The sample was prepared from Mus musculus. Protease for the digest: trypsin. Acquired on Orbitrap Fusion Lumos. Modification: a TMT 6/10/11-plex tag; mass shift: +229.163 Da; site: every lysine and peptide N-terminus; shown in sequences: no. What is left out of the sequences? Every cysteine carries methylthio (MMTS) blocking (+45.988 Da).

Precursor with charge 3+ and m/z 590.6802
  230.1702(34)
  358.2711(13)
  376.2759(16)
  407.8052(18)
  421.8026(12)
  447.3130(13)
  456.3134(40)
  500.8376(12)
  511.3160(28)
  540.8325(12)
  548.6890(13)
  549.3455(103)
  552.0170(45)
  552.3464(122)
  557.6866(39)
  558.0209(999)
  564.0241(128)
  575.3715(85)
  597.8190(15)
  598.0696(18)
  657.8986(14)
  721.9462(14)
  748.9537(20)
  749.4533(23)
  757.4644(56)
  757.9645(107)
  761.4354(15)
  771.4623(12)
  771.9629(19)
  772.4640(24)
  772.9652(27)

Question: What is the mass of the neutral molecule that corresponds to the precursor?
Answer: Result 1769.019 Da; calc: (m/z − 1.00728) × 3.

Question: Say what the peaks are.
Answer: 376.2759 = y1+ +K, 447.3130 = y2+ +A, 575.3715 = y4+ +GA, 761.4354 = y6+ +AD, 421.8026 = b3++ +RKV, 456.3134 = b4-H3PO4++, 549.3455 = b6-H3PO4++, 558.0209 = precursor-H3PO4+++, 230.1702 = whole tag

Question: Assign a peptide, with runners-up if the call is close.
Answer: RKVS[Phospho]ADGAAK
Certainty: 0.99
Alternatives: -

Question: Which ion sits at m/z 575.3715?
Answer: Ion: y4+. m/z: 575.3715. Corresponds to the last 4 residues (GAAK), charge 1+.